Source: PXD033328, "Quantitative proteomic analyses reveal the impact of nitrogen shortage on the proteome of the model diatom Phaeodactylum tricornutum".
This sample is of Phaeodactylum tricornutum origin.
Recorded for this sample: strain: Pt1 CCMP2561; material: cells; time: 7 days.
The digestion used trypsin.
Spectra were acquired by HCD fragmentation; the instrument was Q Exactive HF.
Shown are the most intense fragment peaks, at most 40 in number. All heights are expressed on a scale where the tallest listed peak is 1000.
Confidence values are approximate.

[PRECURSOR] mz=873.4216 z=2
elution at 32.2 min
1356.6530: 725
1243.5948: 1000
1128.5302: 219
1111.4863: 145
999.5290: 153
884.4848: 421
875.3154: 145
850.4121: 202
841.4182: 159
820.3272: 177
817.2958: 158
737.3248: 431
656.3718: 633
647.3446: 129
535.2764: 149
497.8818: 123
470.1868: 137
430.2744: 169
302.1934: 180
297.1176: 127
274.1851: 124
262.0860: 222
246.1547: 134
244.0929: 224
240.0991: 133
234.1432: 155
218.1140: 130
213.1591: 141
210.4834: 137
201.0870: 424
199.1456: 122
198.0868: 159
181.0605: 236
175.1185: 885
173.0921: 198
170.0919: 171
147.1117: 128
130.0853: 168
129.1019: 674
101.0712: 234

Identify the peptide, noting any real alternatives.
NM(ox)KLDEDVEPEAIAR (prob. 99%)

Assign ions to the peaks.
{"173.0921": "int(EA-CO)", "175.1185": "y1+", "198.0868": "b2-CH4SO+", "201.0870": "int(EA)", "246.1547": "y2+", "262.0860": "b2+", "430.2744": "y4+", "656.3718": "y6+", "841.4182": "precursor-CH4SO++", "884.4848": "y8+", "999.5290": "y9+", "1243.5948": "y11+", "1356.6530": "y12+"}

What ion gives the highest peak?
mz=1243.5948; ion=y11+; description=the last 11 residues (DEDVEPEAIAR), charge 1+

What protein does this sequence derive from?
Cell division cycle protein 48 (hCdc48, B5Y3R0), residues 384 to 398.